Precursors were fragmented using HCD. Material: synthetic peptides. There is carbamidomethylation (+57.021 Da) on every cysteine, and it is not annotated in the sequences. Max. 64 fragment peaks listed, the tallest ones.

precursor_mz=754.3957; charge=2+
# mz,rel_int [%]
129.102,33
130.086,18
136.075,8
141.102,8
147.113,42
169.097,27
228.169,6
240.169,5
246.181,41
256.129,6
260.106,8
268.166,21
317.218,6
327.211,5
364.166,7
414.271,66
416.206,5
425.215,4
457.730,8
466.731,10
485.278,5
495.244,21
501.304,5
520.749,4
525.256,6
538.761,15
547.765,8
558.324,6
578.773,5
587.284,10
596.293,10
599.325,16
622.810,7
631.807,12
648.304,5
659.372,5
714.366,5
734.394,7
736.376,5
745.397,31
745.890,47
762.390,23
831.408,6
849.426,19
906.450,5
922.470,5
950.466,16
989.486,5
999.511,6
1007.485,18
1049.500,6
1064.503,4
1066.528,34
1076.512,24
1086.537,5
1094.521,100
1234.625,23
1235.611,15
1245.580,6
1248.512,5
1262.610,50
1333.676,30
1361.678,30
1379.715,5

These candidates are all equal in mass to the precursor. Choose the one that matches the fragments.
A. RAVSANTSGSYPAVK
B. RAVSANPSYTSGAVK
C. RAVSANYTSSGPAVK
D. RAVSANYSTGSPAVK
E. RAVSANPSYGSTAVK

Option D, RAVSANYSTGSPAVK.

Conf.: 0.99
Assignments: 147.113 y1; 246.181 y2; 317.218 y3; 414.271 y4; 501.304 y5; 558.324 y6; 659.372 y7; 327.211 b3; 485.278 b5; 599.325 b6; 762.390 b7; 849.426 b8; 425.215 b8++; 950.466 b9; 1007.485 b10; 1094.521 b11; 547.765 b11++; 596.293 b12++; 1262.610 b13; 631.807 b13++; 1361.678 b14; 129.102 y1-H2O; 130.086 y1-NH3; 228.169 y2-H2O; 1333.676 y14-H2O; 831.408 b8-H2O; 416.206 b8-H2O++; 466.731 b9-H2O++; 989.486 b10-H2O; 495.244 b10-H2O++; 1076.512 b11-H2O; 538.761 b11-H2O++; 587.284 b12-H2O++; 1245.580 b13-NH3; 622.810 b13-H2O++; 734.394 a7; 922.470 a9; 1066.528 a11; 745.397 precursor-H2O++; 745.890 precursor-NH3++; 141.102 internal-PA-CO; 169.097 internal-PA; 256.129 internal-SPA; 268.166 internal-PAV; 136.075 imm(Y)